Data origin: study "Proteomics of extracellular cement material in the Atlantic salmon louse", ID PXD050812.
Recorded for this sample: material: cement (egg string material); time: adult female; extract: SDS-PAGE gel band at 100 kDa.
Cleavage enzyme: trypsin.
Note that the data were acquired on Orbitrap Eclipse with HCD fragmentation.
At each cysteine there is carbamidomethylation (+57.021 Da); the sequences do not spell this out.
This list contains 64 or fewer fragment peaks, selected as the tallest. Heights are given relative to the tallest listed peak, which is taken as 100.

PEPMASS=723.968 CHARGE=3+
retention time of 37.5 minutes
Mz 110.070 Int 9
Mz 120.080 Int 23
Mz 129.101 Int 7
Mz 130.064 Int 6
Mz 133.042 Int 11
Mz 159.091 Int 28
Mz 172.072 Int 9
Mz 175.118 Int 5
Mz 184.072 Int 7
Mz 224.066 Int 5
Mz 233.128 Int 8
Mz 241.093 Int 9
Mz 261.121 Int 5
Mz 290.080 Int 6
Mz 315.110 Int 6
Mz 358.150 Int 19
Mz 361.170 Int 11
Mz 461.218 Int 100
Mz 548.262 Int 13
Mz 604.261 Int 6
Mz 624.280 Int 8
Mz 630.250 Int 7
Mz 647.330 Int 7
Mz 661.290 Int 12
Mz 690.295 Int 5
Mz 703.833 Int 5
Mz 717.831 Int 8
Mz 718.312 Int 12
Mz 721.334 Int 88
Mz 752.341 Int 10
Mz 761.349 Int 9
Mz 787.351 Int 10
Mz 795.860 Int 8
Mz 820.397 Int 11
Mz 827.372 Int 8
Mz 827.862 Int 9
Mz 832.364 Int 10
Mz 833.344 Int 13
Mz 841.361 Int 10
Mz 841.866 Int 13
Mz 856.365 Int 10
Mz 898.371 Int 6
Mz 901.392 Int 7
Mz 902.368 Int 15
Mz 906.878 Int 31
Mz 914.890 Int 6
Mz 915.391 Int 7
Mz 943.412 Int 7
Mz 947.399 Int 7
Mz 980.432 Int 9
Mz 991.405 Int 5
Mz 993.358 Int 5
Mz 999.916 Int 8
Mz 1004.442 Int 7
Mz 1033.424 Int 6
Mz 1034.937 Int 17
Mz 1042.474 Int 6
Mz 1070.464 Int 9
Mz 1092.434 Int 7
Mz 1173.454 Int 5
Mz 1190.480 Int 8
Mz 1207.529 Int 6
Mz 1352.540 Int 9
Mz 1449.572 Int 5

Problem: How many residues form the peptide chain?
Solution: 18 residues in total.

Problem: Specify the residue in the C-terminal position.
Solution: K = lysine.

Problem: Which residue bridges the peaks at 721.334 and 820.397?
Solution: For a gap of 99.063, the match is valine (V), with residue mass 99.068.

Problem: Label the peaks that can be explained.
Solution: {"461.218": "y4", "624.280": "y5", "721.334": "y6", "361.170": "y6++", "820.397": "y7", "980.432": "y8", "856.365": "y14++", "906.878": "y15++", "999.916": "y16++", "172.072": "b2", "358.150": "b3", "787.351": "b7", "1190.480": "b10", "1449.572": "b12", "129.101": "y1-H2O", "1092.434": "y9-NH3", "898.371": "y15-NH3++", "991.405": "y16-NH3++", "1173.454": "b10-NH3", "290.080": "int(EC)", "315.110": "int(PGC)", "133.042": "immonium C(cam)", "159.091": "immonium W"}

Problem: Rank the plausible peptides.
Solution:
#1 NGWTGRDCNECVPYPGCK: very strong

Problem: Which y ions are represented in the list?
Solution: y4, y5, y6, y7, y8, y14, y15 and y16.

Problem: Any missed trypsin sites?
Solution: Number missed: 1, directly after R6.

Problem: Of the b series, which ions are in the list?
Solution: b2, b3, b7, b10 and b12.